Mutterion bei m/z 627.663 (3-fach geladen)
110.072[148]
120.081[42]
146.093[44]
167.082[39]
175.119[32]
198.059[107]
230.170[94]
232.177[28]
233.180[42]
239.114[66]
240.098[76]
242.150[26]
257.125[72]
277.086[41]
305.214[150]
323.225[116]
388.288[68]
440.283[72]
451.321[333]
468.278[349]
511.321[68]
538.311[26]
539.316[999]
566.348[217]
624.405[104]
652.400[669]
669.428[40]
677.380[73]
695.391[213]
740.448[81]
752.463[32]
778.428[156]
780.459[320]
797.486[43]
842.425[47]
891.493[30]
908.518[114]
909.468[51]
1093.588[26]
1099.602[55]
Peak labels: y1 = 451.321, y2 = 566.348, y3 = 695.391, y4 = 842.425, b1 = 468.278, b2 = 539.316, b3 = 652.400, b4 = 780.459, b5 = 908.518, y3-H2O = 677.380, y4-CH4SO = 778.428, y5-CH4SO = 909.468, b5-NH3 = 891.493, a1 = 440.283, a2 = 511.321, a3 = 624.405, a4 = 752.463, int IQ = 242.150, int QQ = 257.125, int M[Oxidation]E = 277.086, tag ion = 305.214
Best hit: [TMTpro]-YAIQQMM[Oxidation]EDK[TMTpro]
Reliability: probable
Chemical formula: C69[13C]14H135N15[15N]4O25S2
Protein: Myomesin-2 (MYOM2, P54296)
Observed mass: 1879.967 Da
Residues whose order the peaks leave open: none

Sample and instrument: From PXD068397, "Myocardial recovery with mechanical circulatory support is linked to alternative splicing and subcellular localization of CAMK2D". Biological source: Homo sapiens. Proteins were proteolysed with trypsin. Mass spectrometer used: Q Exactive HF-X. Fragment m/z values are singly charged equivalents where a charge could be assigned, and as recorded otherwise.